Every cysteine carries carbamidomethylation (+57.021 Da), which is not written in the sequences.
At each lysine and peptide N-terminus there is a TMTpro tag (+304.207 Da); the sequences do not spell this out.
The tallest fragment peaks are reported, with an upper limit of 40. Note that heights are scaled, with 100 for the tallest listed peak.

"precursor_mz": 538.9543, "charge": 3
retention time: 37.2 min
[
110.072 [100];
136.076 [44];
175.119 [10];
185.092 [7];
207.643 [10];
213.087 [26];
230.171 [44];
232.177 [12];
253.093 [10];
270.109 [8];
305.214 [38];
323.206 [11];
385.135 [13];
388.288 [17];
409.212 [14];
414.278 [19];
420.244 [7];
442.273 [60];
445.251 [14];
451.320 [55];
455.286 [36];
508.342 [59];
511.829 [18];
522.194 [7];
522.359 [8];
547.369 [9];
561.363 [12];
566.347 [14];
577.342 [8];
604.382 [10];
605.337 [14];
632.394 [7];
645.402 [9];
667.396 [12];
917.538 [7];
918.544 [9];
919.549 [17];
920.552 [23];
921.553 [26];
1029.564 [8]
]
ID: HYPDMTDK, secure
Monoisotopic mass: 1613.8369 Da; Precursor mass error: +2.6 ppm; Matched intensity: 49%; Bonds covered: 6 of 7; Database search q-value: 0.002; Neutral mass: 1613.841 Da; Order not shown by the fragments: P3-D4
Fragment matches: imm(H) 110.072; imm(Y) 136.076; internal PD-CO 185.092; internal PD 213.087; intact tag 305.214; b4²⁺ 409.212; a1 414.278; b1 442.273; y1 451.320; y2 566.347; a2 577.342; b2 605.337; y3 667.396

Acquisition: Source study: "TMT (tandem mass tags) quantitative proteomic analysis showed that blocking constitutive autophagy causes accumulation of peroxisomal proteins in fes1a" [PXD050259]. Material from Arabidopsis thaliana was analysed. Recorded for this sample: material: seedlings; medium: MS solid medium. Proteolytic enzyme: trypsin. Acquired on Q Exactive HF with HCD.